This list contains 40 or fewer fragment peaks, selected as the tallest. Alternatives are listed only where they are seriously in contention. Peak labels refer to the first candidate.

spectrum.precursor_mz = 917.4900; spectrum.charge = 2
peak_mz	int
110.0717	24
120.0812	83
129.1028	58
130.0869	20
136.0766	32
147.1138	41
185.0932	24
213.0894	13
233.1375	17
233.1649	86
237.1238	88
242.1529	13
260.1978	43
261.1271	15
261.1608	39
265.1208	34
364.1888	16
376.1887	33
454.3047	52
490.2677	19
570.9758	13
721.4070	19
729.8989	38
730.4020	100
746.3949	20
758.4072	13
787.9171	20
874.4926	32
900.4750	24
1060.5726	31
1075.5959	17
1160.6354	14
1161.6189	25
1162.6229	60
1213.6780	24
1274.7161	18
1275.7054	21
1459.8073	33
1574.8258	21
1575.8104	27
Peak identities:
- 147.1138: y_1+ +K
- 260.1978: y_2+ +L
- 746.3949: y_6+
- 874.4926: y_7+ +K
- 1060.5726: y_8+ +W
- 1161.6189: y_9+ +T
- 1274.7161: y_10+ +L
- 729.8989: y_12++ +PS
- 261.1608: b_2+ +FI
- 376.1887: b_3+ +D
- 129.1028: y_1-H2O+
- 130.0869: y_1-NH3+
- 233.1649: a_2+
- 120.0812: immonium F
Potential peptides: {"FIDPSLTWKDIEELK": "confident"}
Modifications: none
Calculated mass: 1832.9560 Da
Mass error: +5.1 ppm
From protein: L-lactate dehydrogenase (cytochrome) (CYB2, P00175)
Measured neutral mass: 1832.965 Da
Stretches of unproven order: F1-I2, P4-S5, D10-E13

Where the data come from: The specimen is from Saccharomyces cerevisiae. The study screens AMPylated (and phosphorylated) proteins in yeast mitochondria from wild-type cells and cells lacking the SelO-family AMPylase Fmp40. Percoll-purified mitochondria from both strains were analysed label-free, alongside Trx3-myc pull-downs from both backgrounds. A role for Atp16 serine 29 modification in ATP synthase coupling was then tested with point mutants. Experimental condition: material: mitochondria; genotype: fmp40 deletion; method: Orbitrap Exploris 480, DDA positive mode. The protease used was trypsin. The technique used to fragment the peptides was HCD.